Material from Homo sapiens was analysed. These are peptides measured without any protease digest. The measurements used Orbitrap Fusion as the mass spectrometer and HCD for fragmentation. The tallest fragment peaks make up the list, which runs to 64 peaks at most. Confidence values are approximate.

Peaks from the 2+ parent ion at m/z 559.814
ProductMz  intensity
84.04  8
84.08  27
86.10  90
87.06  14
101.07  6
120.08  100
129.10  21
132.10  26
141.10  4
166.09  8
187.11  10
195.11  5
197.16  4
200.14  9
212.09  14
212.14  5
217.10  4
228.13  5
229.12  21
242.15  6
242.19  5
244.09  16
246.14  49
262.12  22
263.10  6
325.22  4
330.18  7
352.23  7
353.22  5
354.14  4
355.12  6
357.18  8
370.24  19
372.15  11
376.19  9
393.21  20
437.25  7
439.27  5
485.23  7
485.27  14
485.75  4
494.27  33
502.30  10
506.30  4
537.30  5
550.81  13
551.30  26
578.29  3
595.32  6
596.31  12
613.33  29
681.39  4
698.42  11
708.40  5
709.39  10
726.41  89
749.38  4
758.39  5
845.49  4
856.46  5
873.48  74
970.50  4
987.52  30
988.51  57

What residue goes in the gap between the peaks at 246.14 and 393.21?
That is a gap of 147.07, so it matches phenylalanine (F) (residue mass 147.07).

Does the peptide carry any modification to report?
No modification to report.

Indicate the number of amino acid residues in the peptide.
Length: 9 residues.

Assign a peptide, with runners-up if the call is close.
KLQDQIFNL, confident, 99%

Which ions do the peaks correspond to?
  132.10 y1
  246.14 y2
  393.21 y3
  506.30 y4
  749.38 y6
  242.19 b2
  370.24 b3
  485.27 b4
  613.33 b5
  726.41 b6
  873.48 b7
  437.25 b7 2+
  987.52 b8
  494.27 b8 2+
  228.13 y2-H2O
  229.12 y2-NH3
  376.19 y3-NH3
  352.23 b3-H2O
  353.22 b3-NH3
  595.32 b5-H2O
  596.31 b5-NH3
  708.40 b6-H2O
  709.39 b6-NH3
  856.46 b7-NH3
  970.50 b8-NH3
  485.75 b8-NH3 2+
  698.42 a6
  845.49 a7
  550.81 p-H2O 2+
  551.30 p-NH3 2+
  242.15 int LQ
  244.09 int QD
  262.12 int FN
  357.18 int LQD
  372.15 int QDQ
  485.23 int LQDQ
  84.04 immonium Q-NH3
  84.08 immonium K-NH3
  86.10 immonium L/I
  87.06 immonium N
  101.07 immonium Q
  120.08 immonium F

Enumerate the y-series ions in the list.
y1, y2, y3, y4 and y6.

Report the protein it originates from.
Regulator of G-protein signaling 10 (RGS10, O43665), residues 129 to 137.

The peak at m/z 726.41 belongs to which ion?
The signal at m/z 726.41 is annotated b6: the first 6 residues (KLQDQI), charge 1+.

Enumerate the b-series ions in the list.
b2, b3, b4, b5, b6, b7 and b8.